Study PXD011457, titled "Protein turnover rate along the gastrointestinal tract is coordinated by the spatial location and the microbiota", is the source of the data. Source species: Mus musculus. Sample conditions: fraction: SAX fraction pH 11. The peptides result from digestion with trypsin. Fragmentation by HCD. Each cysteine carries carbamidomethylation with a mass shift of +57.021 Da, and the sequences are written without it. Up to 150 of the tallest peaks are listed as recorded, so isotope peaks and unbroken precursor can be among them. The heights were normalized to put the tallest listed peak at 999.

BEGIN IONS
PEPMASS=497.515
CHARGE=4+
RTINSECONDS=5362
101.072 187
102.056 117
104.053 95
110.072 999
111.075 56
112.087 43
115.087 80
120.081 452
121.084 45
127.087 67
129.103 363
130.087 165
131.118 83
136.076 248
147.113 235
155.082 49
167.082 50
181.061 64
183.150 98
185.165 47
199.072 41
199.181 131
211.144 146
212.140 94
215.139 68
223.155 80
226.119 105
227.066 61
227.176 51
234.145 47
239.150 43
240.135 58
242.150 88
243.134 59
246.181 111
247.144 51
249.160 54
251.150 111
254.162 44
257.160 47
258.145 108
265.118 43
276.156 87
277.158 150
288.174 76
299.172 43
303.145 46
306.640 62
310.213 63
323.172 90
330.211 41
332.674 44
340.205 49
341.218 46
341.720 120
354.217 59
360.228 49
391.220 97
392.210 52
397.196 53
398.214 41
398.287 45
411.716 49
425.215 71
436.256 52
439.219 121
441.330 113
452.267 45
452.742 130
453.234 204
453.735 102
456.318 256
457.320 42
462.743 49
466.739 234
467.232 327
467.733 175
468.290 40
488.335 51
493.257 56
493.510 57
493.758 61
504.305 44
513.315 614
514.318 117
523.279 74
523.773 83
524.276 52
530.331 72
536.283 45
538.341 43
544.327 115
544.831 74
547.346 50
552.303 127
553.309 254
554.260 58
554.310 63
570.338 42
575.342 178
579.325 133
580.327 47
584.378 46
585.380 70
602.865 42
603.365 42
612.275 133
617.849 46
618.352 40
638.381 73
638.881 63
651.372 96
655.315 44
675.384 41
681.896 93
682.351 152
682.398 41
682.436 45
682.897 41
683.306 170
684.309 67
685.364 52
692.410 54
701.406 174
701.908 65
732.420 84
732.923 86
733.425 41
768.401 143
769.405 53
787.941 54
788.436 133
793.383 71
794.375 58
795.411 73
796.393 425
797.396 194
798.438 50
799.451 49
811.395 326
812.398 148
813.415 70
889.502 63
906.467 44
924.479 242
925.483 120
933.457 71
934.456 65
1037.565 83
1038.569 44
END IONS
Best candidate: QDTQRALHLLEEYRSK, 99%
Modifications: none
Molecular formula: C85H139N27O28
Calculated monoisotopic mass: 1986.0283 Da
Share of listed intensity explained: 48%
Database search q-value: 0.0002
From protein: Disks large homolog 1 (Dlg1, Q811D0)
Residues: 6-21
Stretches of unproven order: Q1-L7, Y13-R14
Identified fragments: 101.072 (a1); 102.056 (Imm-E); 110.072 (Imm-H); 111.075 (Imm-H 13C); 112.087 (Imm-R-NH3); 129.103 (y1-H2O); 130.087 (y1-NH3); 136.076 (Imm-Y); 147.113 (y1); 199.181 (internal LL-CO); 215.139 (internal LE-CO); 223.155 (internal LH-CO); 227.066 (b2-NH3); 227.176 (internal LL); 234.145 (y2); 243.134 (internal LE); 251.150 (internal LH); 277.158 (y4^2); 306.640 (b5-NH3^2); 332.674 (y5-H2O^2); 392.210 (y9^3); 397.196 (y6-H2O^2); 398.214 (b7-H2O^2); 462.743 (y7^2); 466.739 (b8-H2O^2); 467.232 (b8-NH3^2); 467.733 (b8-NH3^2 13C); 493.257 (precursor-NH3^4); 493.510 (precursor-NH3^4 13C); 493.758 (precursor-NH3^4 13C2); 523.279 (b9-H2O^2); 523.773 (b9-NH3^2); 524.276 (b9-NH3^2 13C); 536.283 (y4-NH3); 553.309 (y4); 554.310 (y4 13C); 612.275 (b5-NH3); 682.351 (y5); 683.306 (b6-NH3); 684.309 (b6-NH3 13C); 793.383 (y6-H2O); 794.375 (y6-NH3); 795.411 (b7-H2O); 796.393 (b7-NH3); 797.396 (b7-NH3 13C); 811.395 (y6); 812.398 (y6 13C); 813.415 (b7); 906.467 (y7-H2O); 924.479 (y7); 925.483 (y7 13C); 933.457 (b8-NH3); 934.456 (b8-NH3 13C); 1037.565 (y8); 1038.569 (y8 13C)